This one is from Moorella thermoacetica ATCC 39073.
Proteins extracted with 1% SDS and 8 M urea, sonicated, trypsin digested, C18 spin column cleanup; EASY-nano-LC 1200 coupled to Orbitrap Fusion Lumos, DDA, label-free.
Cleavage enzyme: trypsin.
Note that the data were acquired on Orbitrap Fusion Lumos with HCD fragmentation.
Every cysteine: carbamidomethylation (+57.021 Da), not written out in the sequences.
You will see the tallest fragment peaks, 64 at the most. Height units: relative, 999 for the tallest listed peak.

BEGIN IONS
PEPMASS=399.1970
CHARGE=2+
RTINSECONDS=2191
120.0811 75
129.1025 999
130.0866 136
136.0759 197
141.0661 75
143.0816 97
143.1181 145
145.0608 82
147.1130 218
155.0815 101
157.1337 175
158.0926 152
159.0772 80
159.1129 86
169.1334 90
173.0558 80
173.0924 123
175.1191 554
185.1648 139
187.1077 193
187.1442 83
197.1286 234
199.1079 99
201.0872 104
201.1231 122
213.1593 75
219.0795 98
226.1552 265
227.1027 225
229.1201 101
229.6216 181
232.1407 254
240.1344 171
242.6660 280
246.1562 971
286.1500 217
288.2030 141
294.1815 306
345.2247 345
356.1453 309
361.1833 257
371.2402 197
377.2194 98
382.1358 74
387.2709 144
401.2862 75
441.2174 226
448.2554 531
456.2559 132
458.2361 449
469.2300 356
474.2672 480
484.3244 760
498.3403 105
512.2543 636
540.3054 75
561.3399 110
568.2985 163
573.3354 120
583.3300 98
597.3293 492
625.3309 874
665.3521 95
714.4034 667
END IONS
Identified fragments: imm(F) 120.0811, y1-H2O 129.1025, y1-NH3 130.0866, a2 145.0608, y1 147.1130, b2 173.0558, y2 294.1815, y3-CH4SO 377.2194, y3 441.2174, y4-CH4SO 448.2554, y4 512.2543, y5-CH4SO 561.3399
Candidate sequences:
- DGLAM[Oxidation]FK [very strong]
Modified residues: oxidation on M5
Monoisotopic mass: 796.3789 Da
Intensity explained: 22%
Bonds covered: 5 of 6
Precursor neutral mass: 796.379 Da
Order not fixed by the main ion series: D1-G2